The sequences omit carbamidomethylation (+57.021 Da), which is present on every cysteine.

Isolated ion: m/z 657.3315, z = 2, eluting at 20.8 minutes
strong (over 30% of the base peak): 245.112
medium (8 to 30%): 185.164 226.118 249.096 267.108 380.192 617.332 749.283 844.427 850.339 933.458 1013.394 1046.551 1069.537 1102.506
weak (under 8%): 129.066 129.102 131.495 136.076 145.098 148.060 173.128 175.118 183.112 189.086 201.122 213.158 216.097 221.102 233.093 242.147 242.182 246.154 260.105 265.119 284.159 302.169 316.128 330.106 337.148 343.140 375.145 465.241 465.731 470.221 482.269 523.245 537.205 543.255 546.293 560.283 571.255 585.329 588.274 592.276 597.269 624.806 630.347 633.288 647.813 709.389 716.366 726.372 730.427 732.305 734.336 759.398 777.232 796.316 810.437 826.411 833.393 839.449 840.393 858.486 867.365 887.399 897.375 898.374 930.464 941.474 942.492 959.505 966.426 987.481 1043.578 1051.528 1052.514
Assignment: AGMTNLKQPQPE
Match probability: 0.99
Other candidates: none in contention
PTMs: none | Elemental formula: C55H92N16O19S | Calculated monoisotopic mass: 1312.6445 Da | Precursor mass error: +3.0 ppm | Explained intensity: 37% | Backbone bonds with an ion: 9 of 11 | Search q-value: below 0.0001 | Protein: T-complex protein 1 subunit zeta (cct-6, P46550) | Species: Caenorhabditis elegans
Assignments: b2+ = 129.066 | y1+ = 148.060 | y2+ = 245.112 | b3+ = 260.105 | b4-H2O+ = 343.140 | y4+ = 470.221 | internal KQPQ = 482.269 | a6+ = 560.283 | b6-NH3+ = 571.255 | b6+ = 588.274 | b7+ = 716.366 | y6+ = 726.372 | b8-H2O+ = 826.411 | y7+ = 839.449 | b8+ = 844.427 | b9+ = 941.474 | b10-H2O+ = 1051.528 | b10-NH3+ = 1052.514 | b10+ = 1069.537

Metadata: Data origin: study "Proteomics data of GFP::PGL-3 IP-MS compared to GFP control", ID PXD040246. The sample under study is from Caenorhabditis elegans. Recorded for this sample: material: embryos; treatment: heat stress (26 °C); extract: GFP-Trap immunoprecipitation. Digestion protease: trypsin. Fragmentation: HCD; instrument: Orbitrap Exploris 480.